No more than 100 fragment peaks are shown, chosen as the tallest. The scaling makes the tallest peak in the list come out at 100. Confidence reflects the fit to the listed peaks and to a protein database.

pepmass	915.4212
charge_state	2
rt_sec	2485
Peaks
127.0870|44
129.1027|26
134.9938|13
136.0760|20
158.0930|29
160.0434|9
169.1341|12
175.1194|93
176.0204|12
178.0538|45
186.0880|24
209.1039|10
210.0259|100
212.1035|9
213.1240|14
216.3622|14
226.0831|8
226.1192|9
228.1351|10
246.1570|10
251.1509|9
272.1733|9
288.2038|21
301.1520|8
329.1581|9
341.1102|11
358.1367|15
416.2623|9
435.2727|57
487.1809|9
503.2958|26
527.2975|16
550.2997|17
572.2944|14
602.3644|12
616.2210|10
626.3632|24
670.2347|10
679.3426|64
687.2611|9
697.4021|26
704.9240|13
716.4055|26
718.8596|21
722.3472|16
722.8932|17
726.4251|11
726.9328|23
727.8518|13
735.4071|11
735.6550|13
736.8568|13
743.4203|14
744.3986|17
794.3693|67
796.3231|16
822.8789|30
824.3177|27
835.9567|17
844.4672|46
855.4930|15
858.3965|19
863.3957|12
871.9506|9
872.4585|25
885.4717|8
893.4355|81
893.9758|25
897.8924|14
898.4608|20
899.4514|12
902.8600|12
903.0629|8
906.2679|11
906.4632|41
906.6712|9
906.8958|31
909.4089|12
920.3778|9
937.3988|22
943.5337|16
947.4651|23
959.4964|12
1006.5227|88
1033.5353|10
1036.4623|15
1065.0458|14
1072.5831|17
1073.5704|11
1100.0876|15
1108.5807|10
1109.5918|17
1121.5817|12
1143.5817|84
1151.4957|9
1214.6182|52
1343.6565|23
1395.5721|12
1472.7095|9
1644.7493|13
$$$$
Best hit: NAGDEEAHLVDEDFLR
Conf.: 99%
Modifications: none; Formula: C77H116N22O30; Precursor error: +2.8 ppm; Bond coverage: 14 of 15; From protein: Lysine--tRNA ligase (lysU, A0A0S4KX03); Measured neutral mass: 1828.828 Da; Order not shown by the fragments: G3-D4
Identified fragments: y1 at 175.1194, y8 at 1006.5227, y9 at 1143.5817, y7 at 893.4355, y6 at 794.3693, y5 at 679.3426, y3 at 435.2727, y10 at 1214.6182, y14++ at 822.8789, a2 at 158.0930, b8 at 824.3177, b2 at 186.0880, y11 at 1343.6565, b9 at 937.3988, y2 at 288.2038, y15++ at 858.3965, y4 at 550.2997, a8 at 796.3231, b10 at 1036.4623, b4 at 358.1367, y9++ at 572.2944, y14 at 1644.7493, y12-H2O++ at 727.8518, y12++ at 736.8568, a9 at 909.4089, b13 at 1395.5721, b4-NH3 at 341.1102, internal-AH at 209.1039, b7-NH3 at 670.2347, b6 at 616.2210, internal-HL at 251.1509, y12 at 1472.7095, b11 at 1151.4957, b5 at 487.1809, b9-NH3 at 920.3778, b7 at 687.2611, b3-NH3 at 226.0831

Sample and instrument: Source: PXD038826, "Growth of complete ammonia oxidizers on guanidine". Derived from Candidatus Nitrospira inopinata. Proteomics of the comammox bacterium Nitrospira inopinata grown on guanidine or ammonium as sole substrate. The design compares protein expression between the two substrate treatments, with replicate cultures. Proteins were cut into peptides with trypsin. Note that the data were acquired on Q Exactive HF with HCD fragmentation.